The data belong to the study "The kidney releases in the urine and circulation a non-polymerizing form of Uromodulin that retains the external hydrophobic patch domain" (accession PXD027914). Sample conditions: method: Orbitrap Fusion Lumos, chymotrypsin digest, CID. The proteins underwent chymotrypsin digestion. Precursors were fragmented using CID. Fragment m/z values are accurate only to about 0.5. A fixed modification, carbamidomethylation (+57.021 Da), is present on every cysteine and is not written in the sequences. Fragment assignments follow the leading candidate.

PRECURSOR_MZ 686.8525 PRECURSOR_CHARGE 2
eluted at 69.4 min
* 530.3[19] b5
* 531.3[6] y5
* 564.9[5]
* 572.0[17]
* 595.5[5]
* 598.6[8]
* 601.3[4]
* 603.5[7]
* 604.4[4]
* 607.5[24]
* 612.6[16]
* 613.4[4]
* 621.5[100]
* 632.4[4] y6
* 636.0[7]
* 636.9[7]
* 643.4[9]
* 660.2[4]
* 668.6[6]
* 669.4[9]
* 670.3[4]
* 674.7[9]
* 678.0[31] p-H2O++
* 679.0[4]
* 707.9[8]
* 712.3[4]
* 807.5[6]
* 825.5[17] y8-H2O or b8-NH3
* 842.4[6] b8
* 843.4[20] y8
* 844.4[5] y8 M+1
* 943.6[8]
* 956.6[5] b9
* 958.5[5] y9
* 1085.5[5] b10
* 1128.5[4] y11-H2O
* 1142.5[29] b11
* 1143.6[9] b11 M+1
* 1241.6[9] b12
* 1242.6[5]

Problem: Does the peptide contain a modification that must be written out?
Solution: No modifications to list.

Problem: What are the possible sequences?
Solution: IISTDPNTNEGVL
How sure: very high, 99%
Competing matches: n/a

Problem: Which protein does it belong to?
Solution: Desmocollin-1 (DSC1, Q08554), residues 404 to 416.

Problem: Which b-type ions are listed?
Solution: b5, b8, b9, b10, b11 and b12.

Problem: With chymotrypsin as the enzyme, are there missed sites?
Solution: The peptide contains none.

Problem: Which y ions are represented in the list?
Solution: y5, y6, y8 and y9.